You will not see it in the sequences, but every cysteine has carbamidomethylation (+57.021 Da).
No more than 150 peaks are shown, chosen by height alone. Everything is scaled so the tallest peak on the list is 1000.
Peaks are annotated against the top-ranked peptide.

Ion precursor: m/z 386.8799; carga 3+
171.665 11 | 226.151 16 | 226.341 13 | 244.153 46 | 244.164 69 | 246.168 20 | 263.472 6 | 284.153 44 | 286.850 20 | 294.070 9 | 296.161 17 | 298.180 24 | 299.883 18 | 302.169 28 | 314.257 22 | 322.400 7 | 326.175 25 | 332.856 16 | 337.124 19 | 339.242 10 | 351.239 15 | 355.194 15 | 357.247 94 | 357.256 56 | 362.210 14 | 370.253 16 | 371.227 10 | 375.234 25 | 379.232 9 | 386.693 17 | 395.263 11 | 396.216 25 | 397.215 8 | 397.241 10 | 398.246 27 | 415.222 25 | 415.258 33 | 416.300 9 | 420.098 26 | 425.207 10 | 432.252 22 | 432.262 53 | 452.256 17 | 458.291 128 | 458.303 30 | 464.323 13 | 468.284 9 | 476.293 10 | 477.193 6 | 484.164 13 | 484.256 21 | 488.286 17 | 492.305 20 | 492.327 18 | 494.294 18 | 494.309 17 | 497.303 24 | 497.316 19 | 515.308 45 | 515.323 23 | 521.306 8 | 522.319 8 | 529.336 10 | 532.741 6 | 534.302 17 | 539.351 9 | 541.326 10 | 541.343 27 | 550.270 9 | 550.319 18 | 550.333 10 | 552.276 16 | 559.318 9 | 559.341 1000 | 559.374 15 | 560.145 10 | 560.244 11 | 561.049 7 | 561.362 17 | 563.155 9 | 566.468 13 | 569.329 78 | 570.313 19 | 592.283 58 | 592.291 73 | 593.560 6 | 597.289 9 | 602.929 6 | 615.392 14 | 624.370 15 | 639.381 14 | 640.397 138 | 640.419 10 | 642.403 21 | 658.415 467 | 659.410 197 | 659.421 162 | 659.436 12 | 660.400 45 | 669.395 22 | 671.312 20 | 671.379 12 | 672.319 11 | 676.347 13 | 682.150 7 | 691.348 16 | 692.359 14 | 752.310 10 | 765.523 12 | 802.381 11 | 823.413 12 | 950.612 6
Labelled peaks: y3 (375.23); y4 (432.25); y5 (592.29); y6 (691.35); b3 (339.24); b4 (468.28); y4-NH3 (415.22); y7-H2O (802.38); b5-NH3 (550.32); b6-H2O 2+ (355.19); b9-NH3 2+ (484.26)
Plausible peptides:
1) KIPEVCGSLR (90%)
Monoisotopic mass: 1157.6227 Da
Precursor mass error: -4.1 ppm
Explained intensity: 6%
Bonds covered: 5 of 9
Organism: Caulobacter vibrioides
Precursor neutral mass: 1157.618 Da
Order taken from the database: K1-P3, S8-R10

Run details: Species sampled: Caulobacter vibrioides. The study asks what physiological cost comes from constitutive upregulation of the AcrAB2NodT efflux pump in a Caulobacter vibrioides tipR deletion mutant, which is sensitive to copper and other transition metals. Whole-cell proteomes of exponential-phase cultures, treated with copper for one hour, were analysed by LC-MS/MS. Exponential cultures treated 1 h with 190 µM CuSO4, fixed in paraformaldehyde, lysed by cell disruption with SDS; FASP digestion; nanoElute C18 nano-LC on timsTOF Pro with PASEF acquisition. Recorded for this sample: material: whole cells (total protein fraction). Protein cleavage by trypsin. Data acquired on timsTOF Pro.